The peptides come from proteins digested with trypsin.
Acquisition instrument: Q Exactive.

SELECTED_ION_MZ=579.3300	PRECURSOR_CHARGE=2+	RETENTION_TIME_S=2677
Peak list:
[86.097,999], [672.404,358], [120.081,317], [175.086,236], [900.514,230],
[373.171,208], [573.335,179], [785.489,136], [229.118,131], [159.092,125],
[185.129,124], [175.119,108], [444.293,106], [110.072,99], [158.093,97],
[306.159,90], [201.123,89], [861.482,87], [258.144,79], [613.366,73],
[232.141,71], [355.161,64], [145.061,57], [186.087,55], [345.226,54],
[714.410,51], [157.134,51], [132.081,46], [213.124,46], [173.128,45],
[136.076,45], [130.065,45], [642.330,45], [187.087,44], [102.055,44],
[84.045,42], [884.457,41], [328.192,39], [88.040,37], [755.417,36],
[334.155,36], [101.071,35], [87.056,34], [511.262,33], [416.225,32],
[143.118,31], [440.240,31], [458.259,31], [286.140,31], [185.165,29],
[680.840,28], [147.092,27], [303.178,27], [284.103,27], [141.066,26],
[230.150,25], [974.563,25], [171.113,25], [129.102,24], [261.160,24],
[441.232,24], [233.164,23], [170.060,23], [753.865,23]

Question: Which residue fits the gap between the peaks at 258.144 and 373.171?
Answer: Here the gap is 115.027, a match for aspartate (D) with its residue mass of 115.027.

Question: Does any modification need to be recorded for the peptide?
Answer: No.

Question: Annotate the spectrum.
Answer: 175.119: y(1), 232.141: y(2), 345.226: y(3), 444.293: y(4), 573.335: y(5), 672.404: y(6), 785.489: y(7), 900.514: y(8), 145.061: b(2), 258.144: b(3), 373.171: b(4), 158.093: y(1)-17, 355.161: b(4)-18, 230.150: a(3), 143.118: internal-GI-28, 171.113: internal-GI, 201.123: internal-ID-28, 229.118: internal-ID, 286.140: internal-GID, 84.045: immonium E-18, 86.097: immonium L/I, 88.040: immonium D, 102.055: immonium E

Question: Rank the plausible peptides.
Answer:
1) SGIDIVEVLGR, 0.99
Probable co-eluting peptide: LALFTPELVR (2+, m/z 579.85): 185.129: b(2), 613.366: y(5), 714.410: y(6), 861.482: y(7), 974.563: y(8)